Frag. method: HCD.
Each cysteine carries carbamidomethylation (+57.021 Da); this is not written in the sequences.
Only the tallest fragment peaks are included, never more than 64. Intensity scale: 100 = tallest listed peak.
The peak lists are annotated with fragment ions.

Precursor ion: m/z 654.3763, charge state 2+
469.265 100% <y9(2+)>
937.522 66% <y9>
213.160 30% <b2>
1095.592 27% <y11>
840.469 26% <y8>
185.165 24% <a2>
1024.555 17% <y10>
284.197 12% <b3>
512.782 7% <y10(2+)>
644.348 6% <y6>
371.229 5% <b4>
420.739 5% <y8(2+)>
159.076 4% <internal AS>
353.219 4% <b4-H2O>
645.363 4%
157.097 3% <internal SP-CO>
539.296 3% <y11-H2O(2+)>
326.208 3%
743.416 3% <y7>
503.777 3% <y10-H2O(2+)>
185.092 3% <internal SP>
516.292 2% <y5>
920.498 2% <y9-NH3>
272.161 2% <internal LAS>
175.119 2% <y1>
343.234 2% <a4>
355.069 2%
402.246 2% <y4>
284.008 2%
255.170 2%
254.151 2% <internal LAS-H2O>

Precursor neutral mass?
The m/z less the proton mass (1.00728), all multiplied by 2, is 1306.738 Da.

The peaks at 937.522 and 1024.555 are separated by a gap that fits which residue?
The separation is 87.033, consistent with serine (S) at residue mass 87.032.

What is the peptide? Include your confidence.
{"VLASPPVQNGGLR": 0.99}

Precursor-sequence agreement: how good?
Computed m/z 654.3751, giving +1.8 ppm error.

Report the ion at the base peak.
The annotation at m/z 469.265 is y9(2+), which stands for the last 9 residues (PPVQNGGLR), charge 2+.

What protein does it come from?
RELT-like protein 2 (RELL2, Q8NC24), residues 231 to 243.